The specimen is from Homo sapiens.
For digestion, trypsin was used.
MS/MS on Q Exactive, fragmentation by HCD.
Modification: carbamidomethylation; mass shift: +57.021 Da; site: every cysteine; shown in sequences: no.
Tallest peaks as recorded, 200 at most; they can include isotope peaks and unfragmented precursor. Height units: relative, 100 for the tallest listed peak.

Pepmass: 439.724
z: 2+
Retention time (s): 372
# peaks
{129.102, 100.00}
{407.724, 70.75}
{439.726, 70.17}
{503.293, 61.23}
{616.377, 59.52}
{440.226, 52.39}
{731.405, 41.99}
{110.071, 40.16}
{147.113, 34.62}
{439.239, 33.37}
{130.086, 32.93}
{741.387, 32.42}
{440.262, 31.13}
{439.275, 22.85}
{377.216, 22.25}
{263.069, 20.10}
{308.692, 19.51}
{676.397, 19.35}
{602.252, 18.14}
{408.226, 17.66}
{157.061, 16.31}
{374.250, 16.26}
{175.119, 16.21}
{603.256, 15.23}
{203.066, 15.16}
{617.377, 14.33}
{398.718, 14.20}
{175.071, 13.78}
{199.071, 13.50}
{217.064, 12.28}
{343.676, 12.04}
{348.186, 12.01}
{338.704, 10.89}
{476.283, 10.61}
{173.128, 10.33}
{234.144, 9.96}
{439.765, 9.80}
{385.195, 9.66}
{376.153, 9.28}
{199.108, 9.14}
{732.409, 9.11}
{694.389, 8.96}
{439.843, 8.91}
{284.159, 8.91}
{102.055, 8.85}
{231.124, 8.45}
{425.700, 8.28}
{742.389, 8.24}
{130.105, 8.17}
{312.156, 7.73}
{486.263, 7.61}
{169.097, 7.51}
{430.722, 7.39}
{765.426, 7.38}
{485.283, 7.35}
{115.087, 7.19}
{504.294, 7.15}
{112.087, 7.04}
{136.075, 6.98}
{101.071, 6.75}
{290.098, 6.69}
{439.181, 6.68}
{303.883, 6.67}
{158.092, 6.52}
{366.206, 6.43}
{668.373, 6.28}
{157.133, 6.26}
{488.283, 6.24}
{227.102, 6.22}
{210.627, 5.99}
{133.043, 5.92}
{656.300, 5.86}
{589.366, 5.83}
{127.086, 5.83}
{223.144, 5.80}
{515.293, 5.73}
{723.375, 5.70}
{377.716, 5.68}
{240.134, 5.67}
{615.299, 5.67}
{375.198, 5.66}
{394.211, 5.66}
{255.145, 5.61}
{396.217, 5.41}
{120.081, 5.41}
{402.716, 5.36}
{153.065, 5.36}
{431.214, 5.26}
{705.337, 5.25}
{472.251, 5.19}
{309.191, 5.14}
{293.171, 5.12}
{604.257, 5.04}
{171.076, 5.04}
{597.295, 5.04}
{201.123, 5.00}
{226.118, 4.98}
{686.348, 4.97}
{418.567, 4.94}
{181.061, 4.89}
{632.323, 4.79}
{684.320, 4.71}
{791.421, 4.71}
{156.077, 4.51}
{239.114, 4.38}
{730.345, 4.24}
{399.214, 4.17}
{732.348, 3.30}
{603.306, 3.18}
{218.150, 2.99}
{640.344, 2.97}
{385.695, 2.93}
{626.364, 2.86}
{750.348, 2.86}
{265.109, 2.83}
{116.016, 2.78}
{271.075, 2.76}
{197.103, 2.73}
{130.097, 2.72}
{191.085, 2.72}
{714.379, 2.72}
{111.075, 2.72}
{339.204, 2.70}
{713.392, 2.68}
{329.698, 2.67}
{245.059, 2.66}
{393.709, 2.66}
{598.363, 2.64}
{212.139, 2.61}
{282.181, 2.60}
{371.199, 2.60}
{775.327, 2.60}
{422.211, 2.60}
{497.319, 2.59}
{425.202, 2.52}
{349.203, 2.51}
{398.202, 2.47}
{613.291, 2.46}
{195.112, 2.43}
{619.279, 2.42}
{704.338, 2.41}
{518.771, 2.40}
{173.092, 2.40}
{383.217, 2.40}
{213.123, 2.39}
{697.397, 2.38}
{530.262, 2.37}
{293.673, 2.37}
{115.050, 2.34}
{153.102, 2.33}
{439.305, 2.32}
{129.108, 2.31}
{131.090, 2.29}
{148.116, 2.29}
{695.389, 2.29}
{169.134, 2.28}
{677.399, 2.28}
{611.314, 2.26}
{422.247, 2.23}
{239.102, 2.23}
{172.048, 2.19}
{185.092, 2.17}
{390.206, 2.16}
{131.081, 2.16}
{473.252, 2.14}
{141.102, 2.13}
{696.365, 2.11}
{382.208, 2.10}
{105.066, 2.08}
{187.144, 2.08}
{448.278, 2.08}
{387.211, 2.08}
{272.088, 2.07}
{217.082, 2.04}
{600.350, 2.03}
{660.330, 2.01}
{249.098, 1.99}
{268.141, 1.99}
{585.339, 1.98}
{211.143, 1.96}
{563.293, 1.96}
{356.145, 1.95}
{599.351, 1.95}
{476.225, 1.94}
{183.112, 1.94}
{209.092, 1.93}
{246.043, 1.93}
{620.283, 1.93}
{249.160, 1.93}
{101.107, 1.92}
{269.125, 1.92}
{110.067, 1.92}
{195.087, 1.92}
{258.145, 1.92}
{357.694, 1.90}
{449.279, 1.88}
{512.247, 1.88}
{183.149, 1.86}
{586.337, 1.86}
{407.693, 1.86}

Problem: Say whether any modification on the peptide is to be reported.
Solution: Yes. Modification list: oxidation on M1.

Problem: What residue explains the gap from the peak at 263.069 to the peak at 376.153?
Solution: Gap 113.084: leucine or isoleucine (L/I), residue mass 113.084.

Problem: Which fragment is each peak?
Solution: 101.107 Imm-K; 102.055 Imm-E; 112.087 Imm-R-NH3; 129.102 y1-H2O; 130.086 y1-NH3; 147.113 y1; 148.116 y1 13C; 199.071 b2-CH4SO; 201.123 y2-NH3; 218.150 y2; 245.059 b2-H2O; 263.069 b2; 308.692 y5++; 309.191 y5++ 13C; 312.156 b3-CH4SO; 357.694 y6-NH3++; 366.206 y6++; 374.250 y3; 376.153 b3; 407.724 parent-CH4SO++; 408.226 parent-CH4SO++ 13C; 430.722 parent-H2O++; 431.214 parent-NH3++; 439.726 parent++; 440.226 parent++ 13C; 485.283 y4-H2O; 486.263 y4-NH3; 503.293 y4; 504.294 y4 13C; 597.295 b5-CH4SO; 598.363 y5-H2O; 599.351 y5-NH3; 616.377 y5; 617.377 y5 13C; 713.392 y6-H2O; 714.379 y6-NH3; 731.405 y6; 732.409 y6 13C

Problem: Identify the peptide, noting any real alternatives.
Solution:
  M(ox)DLERAK: 99%

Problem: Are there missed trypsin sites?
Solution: Missed sites: 1, after R5.

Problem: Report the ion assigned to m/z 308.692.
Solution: The signal at m/z 308.692 is annotated y5++: the last 5 residues (LERAK), charge 2+.